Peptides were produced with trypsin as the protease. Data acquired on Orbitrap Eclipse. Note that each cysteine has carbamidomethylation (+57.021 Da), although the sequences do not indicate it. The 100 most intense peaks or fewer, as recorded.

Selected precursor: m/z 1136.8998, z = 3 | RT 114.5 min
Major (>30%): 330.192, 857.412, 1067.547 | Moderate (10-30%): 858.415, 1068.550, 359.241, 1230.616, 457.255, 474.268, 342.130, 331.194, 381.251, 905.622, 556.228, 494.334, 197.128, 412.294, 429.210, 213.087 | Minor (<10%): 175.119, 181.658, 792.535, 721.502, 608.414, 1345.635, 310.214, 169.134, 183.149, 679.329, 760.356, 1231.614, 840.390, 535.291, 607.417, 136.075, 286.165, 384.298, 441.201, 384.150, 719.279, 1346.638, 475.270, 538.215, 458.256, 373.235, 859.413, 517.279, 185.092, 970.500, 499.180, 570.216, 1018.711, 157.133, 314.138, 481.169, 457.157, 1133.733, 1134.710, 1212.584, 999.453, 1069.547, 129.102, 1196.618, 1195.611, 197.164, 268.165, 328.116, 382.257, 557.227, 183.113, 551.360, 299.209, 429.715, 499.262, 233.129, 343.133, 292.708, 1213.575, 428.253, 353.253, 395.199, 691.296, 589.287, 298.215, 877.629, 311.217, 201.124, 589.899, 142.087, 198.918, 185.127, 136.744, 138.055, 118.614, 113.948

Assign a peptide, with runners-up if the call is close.
KLGIPVIAILDTNCDPDEVDYPIPGNDDAIR
Confidence in the match: 0.90
Also possible: n/a

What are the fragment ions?
| m/z | ion |
|---|---|
| 136.08 | imm(Y) |
| 157.13 | IA-CO internal |
| 169.13 | PV-CO internal |
| 175.12 | y1 |
| 185.09 | DP-CO internal |
| 185.13 | IA internal |
| 197.13 | PV internal |
| 213.09 | DP internal |
| 268.17 | GIP internal |
| 298.22 | IAI internal |
| 299.21 | b3 |
| 310.21 | IPV internal |
| 311.22 | IPV internal isotope |
| 328.12 | DPD internal |
| 342.13 | PDE internal |
| 343.13 | PDE internal isotope |
| 359.24 | y3 |
| 381.25 | LGIP internal |
| 382.26 | LGIP internal isotope |
| 384.15 | PGND internal |
| 384.30 | a4 |
| 412.29 | b4 |
| 429.21 | y8++ |
| 429.72 | y8++ isotope |
| 441.20 | PDEV internal |
| 457.16 | DPDE internal |
| 474.27 | y4 |
| 475.27 | y4 isotope |
| 494.33 | PVIAI internal |
| 499.18 | PGNDD internal |
| 556.23 | PDEVD internal |
| 557.23 | PDEVD internal isotope |
| 570.22 | PGNDDA internal |
| 607.42 | PVIAIL internal |
| 608.41 | b6 |
| 721.50 | b7 |
| 760.36 | y7 |
| 792.54 | b8 |
| 840.39 | y8-NH3 |
| 857.41 | y8 |
| 858.42 | y8 isotope |
| 859.41 | y8 2nd isotope |
| 877.63 | a9 |
| 905.62 | b9 |
| 970.50 | y9 |
| 1018.71 | b10 |
| 1067.55 | y10 |
| 1068.55 | y10 isotope |
| 1069.55 | y10 2nd isotope |
| 1133.73 | b11 |
| 1230.62 | y11 |
| 1231.61 | y11 isotope |
| 1345.64 | y12 |
| 1346.64 | y12 isotope |

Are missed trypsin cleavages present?
Cleavage was missed after K1, for a total of 1.

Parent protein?
Small ribosomal subunit protein uS2 (rpsB, P9WH39), residues 178 to 208.

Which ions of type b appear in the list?
b3, b4, b6, b7, b8, b9, b10 and b11.

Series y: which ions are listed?
y1, y3, y4, y7, y8, y9, y10, y11 and y12.